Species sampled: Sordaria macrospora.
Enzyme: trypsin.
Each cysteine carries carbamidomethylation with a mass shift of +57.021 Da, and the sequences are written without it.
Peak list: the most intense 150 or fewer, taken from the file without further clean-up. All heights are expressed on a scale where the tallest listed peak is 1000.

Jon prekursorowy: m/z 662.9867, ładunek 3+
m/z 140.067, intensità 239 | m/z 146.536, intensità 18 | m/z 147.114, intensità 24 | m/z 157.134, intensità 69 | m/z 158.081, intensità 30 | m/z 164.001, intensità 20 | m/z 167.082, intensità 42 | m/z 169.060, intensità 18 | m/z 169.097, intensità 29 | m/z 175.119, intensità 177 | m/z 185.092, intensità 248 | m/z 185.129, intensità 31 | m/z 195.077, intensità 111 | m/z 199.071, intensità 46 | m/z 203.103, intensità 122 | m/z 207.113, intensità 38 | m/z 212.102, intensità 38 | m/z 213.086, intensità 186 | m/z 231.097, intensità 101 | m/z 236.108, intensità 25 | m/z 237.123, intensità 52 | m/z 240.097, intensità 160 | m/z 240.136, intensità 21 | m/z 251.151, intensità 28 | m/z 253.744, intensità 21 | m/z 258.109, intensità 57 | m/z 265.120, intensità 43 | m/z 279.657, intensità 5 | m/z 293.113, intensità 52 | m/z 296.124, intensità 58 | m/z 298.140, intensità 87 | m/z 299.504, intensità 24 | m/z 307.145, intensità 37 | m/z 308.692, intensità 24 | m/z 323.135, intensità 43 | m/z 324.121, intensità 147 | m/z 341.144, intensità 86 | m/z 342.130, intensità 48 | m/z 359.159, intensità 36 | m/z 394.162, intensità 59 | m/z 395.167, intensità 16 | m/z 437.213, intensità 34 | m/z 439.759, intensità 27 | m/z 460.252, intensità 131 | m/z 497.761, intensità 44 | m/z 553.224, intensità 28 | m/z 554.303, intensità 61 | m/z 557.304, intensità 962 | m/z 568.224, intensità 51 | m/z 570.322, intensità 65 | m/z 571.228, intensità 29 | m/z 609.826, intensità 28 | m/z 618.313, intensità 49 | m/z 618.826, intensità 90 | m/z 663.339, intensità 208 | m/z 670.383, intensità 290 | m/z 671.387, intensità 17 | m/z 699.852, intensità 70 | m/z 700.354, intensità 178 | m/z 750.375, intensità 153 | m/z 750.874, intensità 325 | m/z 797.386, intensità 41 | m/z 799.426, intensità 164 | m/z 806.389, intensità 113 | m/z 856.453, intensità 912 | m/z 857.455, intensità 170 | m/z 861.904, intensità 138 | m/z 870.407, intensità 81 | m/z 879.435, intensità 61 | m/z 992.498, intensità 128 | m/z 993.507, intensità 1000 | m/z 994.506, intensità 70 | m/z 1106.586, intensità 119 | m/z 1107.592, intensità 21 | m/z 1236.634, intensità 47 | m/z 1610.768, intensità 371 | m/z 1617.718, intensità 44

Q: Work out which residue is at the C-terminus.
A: Arginine, symbol R.

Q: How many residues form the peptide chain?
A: It contains 17 residues.

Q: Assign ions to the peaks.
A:
* 993.507 = y9
* 557.304 = y5
* 856.453 = y8
* 1610.768 = y14-NH3
* 670.383 = y6
* 213.086 = b2-H2O
* 175.119 = y1
* 857.455 = y8 iso1
* 799.426 = y7
* 240.097 = internal EQ-H2O
* 750.375 = y13++
* 460.252 = y4
* 203.103 = a2
* 1106.586 = y10
* 231.097 = b2
* 870.407 = y15-NH3++
* 994.506 = y9 iso1
* 699.852 = y12++
* 394.162 = internal TYE
* 258.109 = internal EQ
* 237.123 = internal TY-CO
* 293.113 = internal YE
* 618.313 = y11++
* 342.130 = b3-H2O
* 265.120 = internal TY
* 437.213 = internal ELHG
* 571.228 = b5-H2O
* 251.151 = internal LH
* 1107.592 = y10 iso1
* 671.387 = y6 iso1
* 395.167 = internal TYE iso1

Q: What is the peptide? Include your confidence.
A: {"ETEQTYELHGELPGIDR": "very high, 99%"}

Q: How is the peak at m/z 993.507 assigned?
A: The peak at m/z 993.507 is assigned to y9, which represents the last 9 residues (HGELPGIDR), charge 1+.

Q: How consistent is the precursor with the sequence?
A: Computed m/z 662.9850, giving +2.6 ppm error.

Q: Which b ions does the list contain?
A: b2.

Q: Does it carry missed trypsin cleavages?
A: No, none.